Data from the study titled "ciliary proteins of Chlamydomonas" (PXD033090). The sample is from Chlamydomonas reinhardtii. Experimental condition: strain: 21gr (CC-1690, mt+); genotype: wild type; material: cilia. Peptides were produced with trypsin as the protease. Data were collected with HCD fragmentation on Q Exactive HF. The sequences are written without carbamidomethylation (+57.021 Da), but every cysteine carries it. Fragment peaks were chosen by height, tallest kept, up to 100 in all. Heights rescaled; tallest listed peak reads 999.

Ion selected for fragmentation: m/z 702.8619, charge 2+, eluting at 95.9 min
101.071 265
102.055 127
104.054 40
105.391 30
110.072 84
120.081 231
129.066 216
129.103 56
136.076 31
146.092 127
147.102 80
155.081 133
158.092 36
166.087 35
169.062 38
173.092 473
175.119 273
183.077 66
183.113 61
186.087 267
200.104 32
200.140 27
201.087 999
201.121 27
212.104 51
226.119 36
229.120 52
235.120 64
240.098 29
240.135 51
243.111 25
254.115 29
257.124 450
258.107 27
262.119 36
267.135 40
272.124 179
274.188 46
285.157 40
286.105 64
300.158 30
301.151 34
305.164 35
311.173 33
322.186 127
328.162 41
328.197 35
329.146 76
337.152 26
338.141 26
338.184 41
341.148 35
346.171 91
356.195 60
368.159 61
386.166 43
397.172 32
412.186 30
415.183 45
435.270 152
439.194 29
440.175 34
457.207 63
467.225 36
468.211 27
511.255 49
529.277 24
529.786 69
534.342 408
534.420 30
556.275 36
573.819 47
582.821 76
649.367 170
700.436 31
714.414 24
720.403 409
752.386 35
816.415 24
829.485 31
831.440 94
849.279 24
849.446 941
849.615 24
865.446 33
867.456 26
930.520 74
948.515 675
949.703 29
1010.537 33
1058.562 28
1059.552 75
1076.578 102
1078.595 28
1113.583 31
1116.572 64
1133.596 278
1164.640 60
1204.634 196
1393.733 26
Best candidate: AEAGQVEADVLFR, probability 0.99
Modifications: none; Elemental formula: C61H97N17O21; Monoisotopic mass: 1403.7045 Da; Explained intensity: 77%; Backbone bonds with an ion: 11 of 12; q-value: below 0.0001; Neutral mass: 1403.709 Da; Stretches of unproven order: A1-E2
Ion assignments: 101.071 (Q immonium), 102.055 (E immonium), 120.081 (F immonium), 129.066 (AG internal), 158.092 (y(1)-NH3+), 173.092 (a(2)+), 175.119 (y(1)+), 183.077 (b(2)-H2O+), 186.087 (GQ internal), 201.087 (b(2)+), 201.121 (VE-CO internal), 229.120 (VE internal), 240.098 (EAG-H2O internal), 254.115 (b(3)-H2O+), 257.124 (AGQ internal), 258.107 (EAG internal), 272.124 (b(3)+), 285.157 (GQV internal), 300.158 (VEA internal), 301.151 (a(4)+), 305.164 (y(2)-NH3+), 322.186 (y(2)+), 329.146 (b(4)+), 356.195 (AGQV internal), 386.166 (EAGQ internal), 415.183 (VEAD internal), 435.270 (y(3)+), 439.194 (b(5)-H2O+), 440.175 (b(5)-NH3+), 457.207 (b(5)+), 529.786 (y(9)-H2O++), 534.342 (y(4)+), 556.275 (b(6)+), 649.367 (y(5)+), 720.403 (y(6)+), 831.440 (y(7)-H2O+), 849.446 (y(7)+), 948.515 (y(8)+), 1058.562 (y(9)-H2O+), 1059.552 (y(9)-NH3+), 1076.578 (y(9)+), 1116.572 (y(10)-NH3+), 1133.596 (y(10)+), 1204.634 (y(11)+)